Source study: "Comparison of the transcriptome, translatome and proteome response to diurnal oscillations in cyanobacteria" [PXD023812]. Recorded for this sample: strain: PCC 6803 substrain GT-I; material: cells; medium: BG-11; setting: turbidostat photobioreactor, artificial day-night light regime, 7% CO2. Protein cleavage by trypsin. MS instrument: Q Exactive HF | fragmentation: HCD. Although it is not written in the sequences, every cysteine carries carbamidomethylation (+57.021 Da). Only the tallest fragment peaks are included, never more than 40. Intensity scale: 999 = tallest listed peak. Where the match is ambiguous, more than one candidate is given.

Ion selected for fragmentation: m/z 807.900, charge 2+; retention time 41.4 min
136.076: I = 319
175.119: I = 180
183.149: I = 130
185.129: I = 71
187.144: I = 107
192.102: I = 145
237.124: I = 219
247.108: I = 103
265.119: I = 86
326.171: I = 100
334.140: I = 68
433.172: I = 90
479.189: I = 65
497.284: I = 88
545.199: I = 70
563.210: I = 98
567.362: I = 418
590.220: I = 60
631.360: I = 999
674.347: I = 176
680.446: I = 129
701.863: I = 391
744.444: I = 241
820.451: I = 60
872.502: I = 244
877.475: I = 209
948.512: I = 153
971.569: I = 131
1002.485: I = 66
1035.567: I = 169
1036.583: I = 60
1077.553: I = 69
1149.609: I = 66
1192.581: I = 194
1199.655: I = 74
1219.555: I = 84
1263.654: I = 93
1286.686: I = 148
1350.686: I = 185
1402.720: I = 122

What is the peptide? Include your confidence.
#1 YTSGGNYQIPM(+15.99)VIR [0.99]

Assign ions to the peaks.
631.36 is y5 | 567.36 is y5-CH4SO | 136.08 is Imm-Y | 872.50 is y7 | 744.44 is y6 | 237.12 is a2 | 1350.69 is y12 | 175.12 is y1 | 1035.57 is y8 | 1286.69 is y12-CH4SO | 971.57 is y8-CH4SO | 680.45 is y6-CH4SO | 247.11 is b2-H2O | 563.21 is b6-NH3 | 1263.65 is y11 | 265.12 is b2 | 1199.66 is y11-CH4SO | 334.14 is b3-H2O | 1149.61 is y9